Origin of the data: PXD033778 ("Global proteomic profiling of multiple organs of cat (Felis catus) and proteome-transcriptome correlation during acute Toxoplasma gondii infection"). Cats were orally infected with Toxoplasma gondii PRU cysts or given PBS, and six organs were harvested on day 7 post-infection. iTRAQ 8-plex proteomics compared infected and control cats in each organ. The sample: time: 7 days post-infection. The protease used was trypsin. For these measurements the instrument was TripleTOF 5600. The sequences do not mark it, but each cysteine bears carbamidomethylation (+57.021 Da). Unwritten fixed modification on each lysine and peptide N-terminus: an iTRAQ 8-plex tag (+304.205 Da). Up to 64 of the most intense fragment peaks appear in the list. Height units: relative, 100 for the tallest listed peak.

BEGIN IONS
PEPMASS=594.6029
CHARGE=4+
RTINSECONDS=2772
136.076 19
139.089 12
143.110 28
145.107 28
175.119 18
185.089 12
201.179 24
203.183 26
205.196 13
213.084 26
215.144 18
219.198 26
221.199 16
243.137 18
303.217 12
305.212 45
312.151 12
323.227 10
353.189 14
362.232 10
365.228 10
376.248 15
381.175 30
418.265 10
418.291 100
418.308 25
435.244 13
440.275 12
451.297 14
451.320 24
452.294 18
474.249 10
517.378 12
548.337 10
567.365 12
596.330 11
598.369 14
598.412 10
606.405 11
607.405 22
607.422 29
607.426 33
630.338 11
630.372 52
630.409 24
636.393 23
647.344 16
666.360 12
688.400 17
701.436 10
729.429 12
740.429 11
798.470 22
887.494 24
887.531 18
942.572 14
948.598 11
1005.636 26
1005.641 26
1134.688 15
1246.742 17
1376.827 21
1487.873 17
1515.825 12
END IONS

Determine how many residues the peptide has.
It has 16 residues.

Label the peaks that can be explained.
[(175.119, "y1 +R"), (607.422, "y2 +K"), (418.265, "y4++ +ID"), (948.598, "y5 +L"), (1005.636, "y6 +G"), (418.291, "b1 +L"), (630.372, "b3 +PD"), (887.531, "b6 +VSA"), (798.470, "b5-H2O"), (305.212, "whole tag")]

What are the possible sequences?
LPDVSALELQGLIDKR
Certainty: high
Alternative assignments: -

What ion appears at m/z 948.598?
The ion y5 accounts for m/z 948.598: the last 5 residues (LIDKR), charge 1+.